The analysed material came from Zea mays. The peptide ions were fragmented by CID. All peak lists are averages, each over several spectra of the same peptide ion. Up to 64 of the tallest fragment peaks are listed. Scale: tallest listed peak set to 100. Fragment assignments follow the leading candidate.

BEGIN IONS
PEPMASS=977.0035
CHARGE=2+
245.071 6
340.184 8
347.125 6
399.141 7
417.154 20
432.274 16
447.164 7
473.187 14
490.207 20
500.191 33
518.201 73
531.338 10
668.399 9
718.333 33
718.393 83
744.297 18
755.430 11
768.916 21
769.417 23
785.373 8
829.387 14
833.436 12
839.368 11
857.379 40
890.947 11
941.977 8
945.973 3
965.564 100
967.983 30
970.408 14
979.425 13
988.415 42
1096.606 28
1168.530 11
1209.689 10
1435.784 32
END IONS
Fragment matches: 245.07: int(DE) | 340.18: int(PEL) | 399.14: b(4)-H2O | 417.15: b(4) | 432.27: y(4) | 447.16: int(TDET) | 490.21: a(5) | 500.19: b(5)-H2O | 518.20: b(5) | 531.34: y(5) | 668.40: y(6) | 718.39: y(13)^2+ | 744.30: b(7) | 755.43: y(7) | 768.92: y(14)^2+ | 769.42: y(14)^2+ 13C | 829.39: a(8) | 833.44: y(15)^2+ | 839.37: b(8)-H2O | 857.38: b(8) | 890.95: y(16)^2+ | 965.56: y(9) | 967.98: p-H2O^2+ | 970.41: b(9)-H2O | 988.42: b(9) | 1096.61: y(10) | 1209.69: y(11) | 1435.78: y(13)
Candidate sequences:
#1 ATDETPELMPLSHVLATK 99%
Formula: C85H141N21O29S | Calculated mass: 1951.9925 Da | Share of listed intensity explained: 88% | Cleavages seen: 11 of 17